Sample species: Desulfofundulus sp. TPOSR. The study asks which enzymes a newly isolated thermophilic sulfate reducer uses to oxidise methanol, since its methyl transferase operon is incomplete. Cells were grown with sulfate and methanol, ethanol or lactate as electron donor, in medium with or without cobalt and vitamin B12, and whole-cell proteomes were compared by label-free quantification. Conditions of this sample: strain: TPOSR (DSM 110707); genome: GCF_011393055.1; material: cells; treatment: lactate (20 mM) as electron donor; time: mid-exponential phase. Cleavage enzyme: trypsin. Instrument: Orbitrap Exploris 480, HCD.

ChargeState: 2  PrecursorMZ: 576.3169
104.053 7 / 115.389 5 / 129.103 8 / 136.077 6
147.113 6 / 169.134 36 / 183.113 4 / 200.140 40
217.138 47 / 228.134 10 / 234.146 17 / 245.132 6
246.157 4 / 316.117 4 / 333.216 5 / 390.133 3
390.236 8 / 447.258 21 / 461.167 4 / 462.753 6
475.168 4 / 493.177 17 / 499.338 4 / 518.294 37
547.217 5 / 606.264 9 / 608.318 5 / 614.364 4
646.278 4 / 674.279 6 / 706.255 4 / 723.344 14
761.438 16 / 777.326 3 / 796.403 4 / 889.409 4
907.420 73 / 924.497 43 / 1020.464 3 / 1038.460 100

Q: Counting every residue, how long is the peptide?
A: Residues: 9.

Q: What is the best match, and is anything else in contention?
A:
1) NIYFDRPVK 0.99

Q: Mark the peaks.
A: 129.103 = y1-H2O, 136.077 = immonium Y, 147.113 = y1, 200.140 = a2, 228.134 = b2, 462.753 = y7++, 499.338 = y4, 614.364 = y5, 761.438 = y6, 924.497 = y7

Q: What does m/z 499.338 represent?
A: At m/z 499.338: y4, corresponding to the last 4 residues (RPVK), charge 1+.

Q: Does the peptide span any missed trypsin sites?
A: No site was missed.